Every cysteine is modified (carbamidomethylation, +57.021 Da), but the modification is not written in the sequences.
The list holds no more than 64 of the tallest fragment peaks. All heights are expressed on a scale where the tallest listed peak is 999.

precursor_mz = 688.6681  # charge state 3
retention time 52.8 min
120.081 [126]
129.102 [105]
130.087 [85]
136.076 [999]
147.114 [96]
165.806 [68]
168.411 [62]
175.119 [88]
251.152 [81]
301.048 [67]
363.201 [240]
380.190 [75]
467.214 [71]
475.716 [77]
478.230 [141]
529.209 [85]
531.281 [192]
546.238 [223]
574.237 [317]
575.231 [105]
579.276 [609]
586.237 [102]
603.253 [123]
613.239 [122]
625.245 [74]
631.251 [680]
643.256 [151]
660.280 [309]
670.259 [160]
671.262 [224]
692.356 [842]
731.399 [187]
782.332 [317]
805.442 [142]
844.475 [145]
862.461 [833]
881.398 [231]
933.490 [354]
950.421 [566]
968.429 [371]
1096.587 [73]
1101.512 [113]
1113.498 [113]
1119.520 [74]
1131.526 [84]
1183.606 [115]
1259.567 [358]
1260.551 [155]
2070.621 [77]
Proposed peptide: LHESAEDVSYAGILTDTSR (secure, 99%)
Molecular formula: C87H138N24O34; Calculated monoisotopic mass: 2062.9807 Da; Share of listed intensity explained: 60%; Bonds covered: 13 of 18; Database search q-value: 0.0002; Measured neutral mass: 2062.982 Da; Order not shown by the fragments: L1-H2, S4-D7, T17-S18
Peaks accounted for:
mz,ion
136.076,imm(Y)
175.119,y1
251.152,b2
363.201,y3
380.190,b3
475.716,b9-H2O++
478.230,y4
579.276,y5
692.356,y6
782.332,b7
805.442,y7
862.461,y8
881.398,b8
933.490,y9
950.421,b9-H2O
968.429,b9
1113.498,b10-H2O
1183.606,y11
1259.567,b12

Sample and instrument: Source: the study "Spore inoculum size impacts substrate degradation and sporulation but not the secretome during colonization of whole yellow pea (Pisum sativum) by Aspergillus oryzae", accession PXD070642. Species in the dataset: Lathyrus oleraceus and Aspergillus oryzae RIB40. Proteins were proteolysed with trypsin. Spectra were acquired on Orbitrap Exploris 480.